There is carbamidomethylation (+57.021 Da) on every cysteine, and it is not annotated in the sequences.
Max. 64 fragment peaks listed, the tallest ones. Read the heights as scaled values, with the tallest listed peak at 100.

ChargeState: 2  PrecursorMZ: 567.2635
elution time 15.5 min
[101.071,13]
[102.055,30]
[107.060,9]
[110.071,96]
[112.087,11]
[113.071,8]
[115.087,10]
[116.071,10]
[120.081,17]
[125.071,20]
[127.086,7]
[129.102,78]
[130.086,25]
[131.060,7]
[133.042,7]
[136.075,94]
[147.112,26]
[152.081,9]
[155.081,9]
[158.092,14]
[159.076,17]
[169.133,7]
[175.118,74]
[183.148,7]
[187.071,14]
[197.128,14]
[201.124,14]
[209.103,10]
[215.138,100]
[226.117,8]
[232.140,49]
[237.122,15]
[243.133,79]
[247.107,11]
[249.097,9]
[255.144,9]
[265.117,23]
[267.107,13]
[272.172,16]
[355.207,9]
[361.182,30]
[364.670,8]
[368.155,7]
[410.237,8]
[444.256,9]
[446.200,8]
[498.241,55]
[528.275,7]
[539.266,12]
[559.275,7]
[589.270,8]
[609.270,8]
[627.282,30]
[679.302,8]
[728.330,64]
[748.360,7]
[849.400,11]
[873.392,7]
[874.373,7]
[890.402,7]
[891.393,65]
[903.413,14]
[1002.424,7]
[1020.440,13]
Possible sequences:
1) LEYTEHQ(deam)GR 99%
Calculated monoisotopic mass: 1132.5149 Da; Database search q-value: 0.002; Protein match: Basic helix-loop-helix ARNT-like protein 1 (BMAL1, O00327); Organism: Homo sapiens; Precursor neutral mass: 1132.512 Da
Labelled peaks: y1 = 175.118, y2 = 232.140, y3 = 361.182, y4 = 498.241, y5 = 627.282, y6 = 728.330, y6++ = 364.670, y7 = 891.393, y7++ = 446.200, y8 = 1020.440, b2 = 243.133, y1-NH3 = 158.092, y5-H2O = 609.270, y7-NH3 = 874.373, y8-H2O = 1002.424, a2 = 215.138, int(Q(deam)G-CO) = 159.076, int(Q(deam)G) = 187.071, int(YT-CO) = 237.122, int(YT-H2O) = 247.107, int(EH-H2O) = 249.097, int(YT) = 265.117, int(EH) = 267.107, int(TEH) = 368.155, immonium E = 102.055, immonium H = 110.071, immonium R-NH3 = 112.087, immonium Y = 136.075

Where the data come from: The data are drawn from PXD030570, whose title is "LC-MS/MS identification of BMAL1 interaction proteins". Sample: Homo sapiens. Protease used: trypsin. The spectra come from Q Exactive, and fragmentation was by HCD.